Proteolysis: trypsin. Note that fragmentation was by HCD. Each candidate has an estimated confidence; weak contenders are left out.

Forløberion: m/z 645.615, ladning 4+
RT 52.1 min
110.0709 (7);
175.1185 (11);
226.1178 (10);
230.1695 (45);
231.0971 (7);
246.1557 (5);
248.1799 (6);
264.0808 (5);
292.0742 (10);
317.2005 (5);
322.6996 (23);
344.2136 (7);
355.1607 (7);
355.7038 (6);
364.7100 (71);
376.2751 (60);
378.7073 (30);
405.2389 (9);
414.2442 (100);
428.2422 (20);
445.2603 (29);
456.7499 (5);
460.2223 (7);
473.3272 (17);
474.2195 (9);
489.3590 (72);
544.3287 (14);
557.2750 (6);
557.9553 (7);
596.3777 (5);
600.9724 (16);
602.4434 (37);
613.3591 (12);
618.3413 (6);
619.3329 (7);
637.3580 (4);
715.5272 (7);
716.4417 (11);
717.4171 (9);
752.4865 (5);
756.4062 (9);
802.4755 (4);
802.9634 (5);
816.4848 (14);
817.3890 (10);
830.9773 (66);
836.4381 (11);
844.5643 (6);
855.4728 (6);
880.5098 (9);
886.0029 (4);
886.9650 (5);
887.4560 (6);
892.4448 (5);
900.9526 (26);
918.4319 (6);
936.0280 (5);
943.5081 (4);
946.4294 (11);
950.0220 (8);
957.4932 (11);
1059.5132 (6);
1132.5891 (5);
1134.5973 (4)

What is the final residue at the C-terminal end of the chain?
K, lysine.

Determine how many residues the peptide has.
It contains 17 residues.

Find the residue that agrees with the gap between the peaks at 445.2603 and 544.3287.
For a gap of 99.0684, the match is valine (V), with residue mass 99.0684.

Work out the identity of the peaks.
376.28 (y1); 489.36 (y2); 602.44 (y3); 715.53 (y4); 844.56 (y5); 716.44 (y8^2); 802.48 (y10^2); 830.98 (y11^2); 880.51 (y12^2); 317.20 (b1); 445.26 (b2); 544.33 (b3); 936.03 (y13-H2O^2); 756.41 (b5-CH4SO); 855.47 (b6-CH4SO); 230.17 (tag ion)

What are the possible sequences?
{"(tmt)-SQVM(ox)EVGGDK(tmt)DDEIILK(tmt)": "fairly high, 90%"}

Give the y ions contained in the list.
y1, y2, y3, y4, y5, y8, y10, y11 and y12.

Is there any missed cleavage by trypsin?
1, namely after K10.